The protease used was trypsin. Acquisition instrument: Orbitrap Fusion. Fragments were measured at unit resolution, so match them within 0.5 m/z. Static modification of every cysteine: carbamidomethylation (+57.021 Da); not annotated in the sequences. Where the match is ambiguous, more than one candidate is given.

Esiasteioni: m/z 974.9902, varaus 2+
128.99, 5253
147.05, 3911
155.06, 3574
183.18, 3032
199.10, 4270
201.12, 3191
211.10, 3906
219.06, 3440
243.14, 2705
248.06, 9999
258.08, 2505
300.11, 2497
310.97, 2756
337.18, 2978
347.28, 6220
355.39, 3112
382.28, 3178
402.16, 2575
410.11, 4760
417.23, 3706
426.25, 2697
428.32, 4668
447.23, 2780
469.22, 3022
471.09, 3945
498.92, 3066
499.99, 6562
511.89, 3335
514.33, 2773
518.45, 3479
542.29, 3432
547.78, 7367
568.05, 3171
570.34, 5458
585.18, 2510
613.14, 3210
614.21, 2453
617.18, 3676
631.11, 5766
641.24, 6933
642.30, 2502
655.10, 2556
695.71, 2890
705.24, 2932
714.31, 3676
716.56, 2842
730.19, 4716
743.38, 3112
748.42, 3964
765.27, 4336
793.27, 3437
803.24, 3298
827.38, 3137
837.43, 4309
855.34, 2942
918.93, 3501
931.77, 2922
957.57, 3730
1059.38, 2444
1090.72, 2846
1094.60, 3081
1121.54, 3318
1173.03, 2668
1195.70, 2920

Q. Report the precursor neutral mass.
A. 1947.966 Da. Working: subtract the proton mass 1.00728 from the m/z, then multiply by 2.

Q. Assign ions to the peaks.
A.
128.99: y(1)-H2O
147.05: y(1)
183.18: a(2)
211.10: b(2)
248.06: y(2)
337.18: b(4)-H2O
347.28: y(3)
355.39: b(4)
547.78: y(10)++
655.10: a(8)
705.24: y(14)++
765.27: y(7)
855.34: b(10)
1094.60: y(10)
1195.70: y(11)

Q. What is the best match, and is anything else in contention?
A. LPGSGEAAATPTMSMTVVTK 0.99

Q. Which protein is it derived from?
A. Phosphofurin acidic cluster sorting protein 2 (Pacs2, D3ZJG4), residues 801 to 820 (other genes whose proteins hold it: 1).

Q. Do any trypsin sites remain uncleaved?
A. No, none.